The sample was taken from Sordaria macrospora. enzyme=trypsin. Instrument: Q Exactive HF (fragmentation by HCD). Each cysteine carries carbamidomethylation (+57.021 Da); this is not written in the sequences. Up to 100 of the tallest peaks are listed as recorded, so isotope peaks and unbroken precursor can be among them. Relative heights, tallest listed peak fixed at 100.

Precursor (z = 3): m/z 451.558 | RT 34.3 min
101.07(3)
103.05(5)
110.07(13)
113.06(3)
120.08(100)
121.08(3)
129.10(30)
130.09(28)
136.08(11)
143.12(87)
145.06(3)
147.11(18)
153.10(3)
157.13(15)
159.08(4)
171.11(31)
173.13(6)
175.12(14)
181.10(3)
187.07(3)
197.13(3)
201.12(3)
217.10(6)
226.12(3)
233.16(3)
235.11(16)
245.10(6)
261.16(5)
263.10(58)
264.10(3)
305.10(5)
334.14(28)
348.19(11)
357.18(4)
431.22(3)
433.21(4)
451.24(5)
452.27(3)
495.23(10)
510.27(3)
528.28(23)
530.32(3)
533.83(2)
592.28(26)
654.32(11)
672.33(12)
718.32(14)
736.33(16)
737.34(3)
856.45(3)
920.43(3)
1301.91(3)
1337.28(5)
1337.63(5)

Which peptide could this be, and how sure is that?
AVFDALGSPM[Oxidation]SNK
Posterior probability: 99%
Could also be: none close

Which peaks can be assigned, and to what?
120.08 -> immonium F, 143.12 -> a2, 263.10 -> int FD, 171.11 -> b2, 129.10 -> y1-H2O, 130.09 -> y1-NH3, 334.14 -> int FDA, 592.28 -> y5, 528.28 -> y5-CH4SO, 147.11 -> y1, 736.33 -> y7, 235.11 -> int FD-CO, 718.32 -> y7-H2O, 672.33 -> y7-CH4SO, 348.19 -> y3, 495.23 -> y4, 245.10 -> int PM[Oxidation], 261.16 -> y2, 357.18 -> int DALG, 433.21 -> b4, 159.08 -> int DA-CO, 431.22 -> y4-CH4SO, 153.10 -> b2-H2O, 737.34 -> y7+i, 187.07 -> int DA, 121.08 -> immonium F+i, 145.06 -> int GS, 264.10 -> int FD+i, 856.45 -> y9-CH4SO

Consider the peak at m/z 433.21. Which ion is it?
Peak at m/z 433.21, assigned b4: the first 4 residues (AVFD), charge 1+.